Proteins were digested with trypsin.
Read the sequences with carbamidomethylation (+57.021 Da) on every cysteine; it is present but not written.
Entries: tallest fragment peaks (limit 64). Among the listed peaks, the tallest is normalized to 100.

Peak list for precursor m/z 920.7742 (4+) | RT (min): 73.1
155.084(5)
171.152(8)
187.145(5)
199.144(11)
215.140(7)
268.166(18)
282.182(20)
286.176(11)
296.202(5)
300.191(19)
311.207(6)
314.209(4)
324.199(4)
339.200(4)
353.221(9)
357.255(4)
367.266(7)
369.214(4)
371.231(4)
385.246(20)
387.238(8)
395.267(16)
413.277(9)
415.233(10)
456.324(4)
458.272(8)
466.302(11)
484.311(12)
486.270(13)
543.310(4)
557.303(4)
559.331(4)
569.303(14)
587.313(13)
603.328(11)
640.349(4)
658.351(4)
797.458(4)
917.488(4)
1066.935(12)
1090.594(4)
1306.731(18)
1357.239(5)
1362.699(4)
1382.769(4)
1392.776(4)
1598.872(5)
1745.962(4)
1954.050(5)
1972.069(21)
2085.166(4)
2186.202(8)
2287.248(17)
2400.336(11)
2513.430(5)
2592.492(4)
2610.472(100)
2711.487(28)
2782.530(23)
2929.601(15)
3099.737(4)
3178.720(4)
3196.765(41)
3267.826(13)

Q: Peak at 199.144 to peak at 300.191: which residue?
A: That is a gap of 101.047, so it matches threonine (T) (residue mass 101.048).

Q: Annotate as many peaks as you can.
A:
y23	2610.472
y29	3196.765
y24	2711.487
y25	2782.530
y17	1972.069
b3-H2O	282.182
VTIA internal	385.246
b3	300.191
PGL internal	268.166
y20	2287.248
b4-H2O	395.267
y26	2929.601
PGLFAT internal	587.313
PGLFA internal	486.270
y30	3267.826
b5	484.311
b5-H2O	466.302
y5	603.328
TIA internal	286.176
y21	2400.336
b2	199.144
PGLF internal	415.233
b4	413.277
a2	171.152
y19	2186.202
TI internal	215.140
TI-CO internal	187.145
PG internal	155.084
y17-H2O	1954.050
y29(2+)	1598.872
y22	2513.430
a5	456.324
y25-H2O(2+)	1382.769
VTI internal	314.209
y18	2085.166
y23-H2O	2592.492
y12	1362.699
y28	3099.737
IAPG internal	339.200
y8	917.488
y15	1745.962
y29-H2O	3178.720

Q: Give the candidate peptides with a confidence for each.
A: VVTIAPGLFATPLLTTLPEKVRNFLASQVPFPSR [99%]

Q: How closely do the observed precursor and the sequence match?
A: Computed m/z 920.7789, giving -5.1 ppm error.